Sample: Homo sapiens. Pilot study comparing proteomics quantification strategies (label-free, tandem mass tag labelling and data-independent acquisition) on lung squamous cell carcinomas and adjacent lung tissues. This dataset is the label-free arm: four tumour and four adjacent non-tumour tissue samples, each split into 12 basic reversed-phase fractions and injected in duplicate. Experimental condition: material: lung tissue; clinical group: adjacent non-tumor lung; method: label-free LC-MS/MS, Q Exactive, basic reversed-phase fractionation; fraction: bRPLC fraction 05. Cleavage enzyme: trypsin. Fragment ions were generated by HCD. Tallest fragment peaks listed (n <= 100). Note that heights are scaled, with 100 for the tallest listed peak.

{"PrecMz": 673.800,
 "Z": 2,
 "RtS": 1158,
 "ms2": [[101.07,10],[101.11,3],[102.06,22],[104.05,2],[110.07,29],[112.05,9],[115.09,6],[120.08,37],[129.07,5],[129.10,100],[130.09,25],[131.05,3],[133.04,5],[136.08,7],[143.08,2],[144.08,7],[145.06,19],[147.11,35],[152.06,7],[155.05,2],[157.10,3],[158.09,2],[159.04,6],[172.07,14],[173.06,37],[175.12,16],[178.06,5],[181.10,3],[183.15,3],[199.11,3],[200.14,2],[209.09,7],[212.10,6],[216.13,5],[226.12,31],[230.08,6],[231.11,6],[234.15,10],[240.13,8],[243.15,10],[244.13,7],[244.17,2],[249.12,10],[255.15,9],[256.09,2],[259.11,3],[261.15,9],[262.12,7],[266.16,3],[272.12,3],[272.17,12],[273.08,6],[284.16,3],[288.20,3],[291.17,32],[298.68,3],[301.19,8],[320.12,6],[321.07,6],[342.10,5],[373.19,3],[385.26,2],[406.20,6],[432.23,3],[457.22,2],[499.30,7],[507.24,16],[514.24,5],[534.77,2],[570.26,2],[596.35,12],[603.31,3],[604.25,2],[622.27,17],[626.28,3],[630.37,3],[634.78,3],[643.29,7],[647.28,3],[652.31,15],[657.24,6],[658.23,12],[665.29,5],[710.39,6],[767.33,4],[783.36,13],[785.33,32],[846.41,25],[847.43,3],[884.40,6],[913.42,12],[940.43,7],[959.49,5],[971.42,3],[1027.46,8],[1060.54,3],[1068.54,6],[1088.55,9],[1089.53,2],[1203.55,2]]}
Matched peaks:
imm K	101.11
imm E	102.06
imm F	120.08
y(1)-H2O	129.10
y(1)-NH3	130.09
imm Y	136.08
a(1)	145.06
y(1)	147.11
b(1)	173.06
y(2)-H2O	216.13
y(2)	234.15
y(3)	291.17
b(2)	320.12
y(8)^2	457.22
y(5)	507.24
y(9)^2	514.24
y(6)-H2O	604.25
y(6)	622.27
parent-NH3^2	665.29
y(7)-H2O	767.33
y(7)	785.33
y(8)	913.42
y(9)	1027.46
Interpretation: [+43.0058]-EFNKYDTDGSK (very high)
Modifications: carbamylation on the N-terminus
Molecular formula: C57H83N15O23
Calculated monoisotopic mass: 1345.5786 Da
Bond coverage: 9 of 10
Source protein: Actin-related protein 3 (ACTR3, P61158)
Protein positions: 241-251
Measured neutral mass: 1345.585 Da